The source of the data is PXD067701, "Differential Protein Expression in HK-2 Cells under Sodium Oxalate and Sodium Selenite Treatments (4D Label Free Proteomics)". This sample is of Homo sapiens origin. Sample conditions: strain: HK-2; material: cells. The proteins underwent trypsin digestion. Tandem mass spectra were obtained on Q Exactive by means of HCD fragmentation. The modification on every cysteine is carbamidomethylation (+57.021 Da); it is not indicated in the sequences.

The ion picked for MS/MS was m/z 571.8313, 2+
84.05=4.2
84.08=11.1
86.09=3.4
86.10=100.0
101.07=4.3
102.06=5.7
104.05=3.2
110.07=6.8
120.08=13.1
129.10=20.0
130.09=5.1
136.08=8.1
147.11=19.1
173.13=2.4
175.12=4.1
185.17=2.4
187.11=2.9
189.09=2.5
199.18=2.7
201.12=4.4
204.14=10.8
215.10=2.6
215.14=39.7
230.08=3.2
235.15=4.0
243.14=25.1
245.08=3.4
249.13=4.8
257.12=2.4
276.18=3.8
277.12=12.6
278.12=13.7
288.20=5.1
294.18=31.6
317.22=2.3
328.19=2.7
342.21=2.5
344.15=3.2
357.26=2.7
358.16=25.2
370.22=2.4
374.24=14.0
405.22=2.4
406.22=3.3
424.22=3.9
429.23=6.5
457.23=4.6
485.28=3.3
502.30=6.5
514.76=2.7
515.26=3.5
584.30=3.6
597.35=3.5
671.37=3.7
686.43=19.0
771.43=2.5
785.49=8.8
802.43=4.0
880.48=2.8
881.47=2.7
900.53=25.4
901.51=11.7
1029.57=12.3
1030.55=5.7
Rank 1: IEDVIAQGIGK
Estimated confidence: 99%
PTMs: none
Calculated mass: 1141.6343 Da
Error: +12.0 ppm
Matched intensity: 66%
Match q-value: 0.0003
Precursor neutral mass: 1141.648 Da
Stretches of unproven order: I5-A6
Fragment ions:
84.05=4.2 <E-H2O immonium>
84.08=11.1 <K-NH3 immonium>
86.09=3.4 <?>
86.10=100.0 <L/I immonium>
101.07=4.3 <Q immonium>
102.06=5.7 <E immonium>
104.05=3.2 <?>
110.07=6.8 <?>
120.08=13.1 <?>
129.10=20.0 <y1-H2O>
130.09=5.1 <y1-NH3>
136.08=8.1 <?>
147.11=19.1 <y1>
173.13=2.4 <?>
175.12=4.1 <?>
185.17=2.4 <?>
187.11=2.9 <y2-NH3>
189.09=2.5 <?>
199.18=2.7 <?>
201.12=4.4 <?>
204.14=10.8 <y2>
215.10=2.6 <internal DV>
215.14=39.7 <a2>
230.08=3.2 <?>
235.15=4.0 <?>
243.14=25.1 <b2>
245.08=3.4 <internal ED>
249.13=4.8 <?>
257.12=2.4 <?>
276.18=3.8 <?>
277.12=12.6 <?>
278.12=13.7 <?>
288.20=5.1 <?>
294.18=31.6 <?>
317.22=2.3 <y3>
328.19=2.7 <?>
342.21=2.5 <?>
344.15=3.2 <internal EDV>
357.26=2.7 <?>
358.16=25.2 <b3>
370.22=2.4 <?>
374.24=14.0 <y4>
405.22=2.4 <?>
406.22=3.3 <?>
424.22=3.9 <?>
429.23=6.5 <a4>
457.23=4.6 <b4>
485.28=3.3 <y5-NH3>
502.30=6.5 <y5>
514.76=2.7 <?>
515.26=3.5 <?>
584.30=3.6 <?>
597.35=3.5 <?>
671.37=3.7 <?>
686.43=19.0 <y7>
771.43=2.5 <?>
785.49=8.8 <y8>
802.43=4.0 <?>
880.48=2.8 <?>
881.47=2.7 <?>
900.53=25.4 <y9>
901.51=11.7 <?>
1029.57=12.3 <y10>
1030.55=5.7 <?>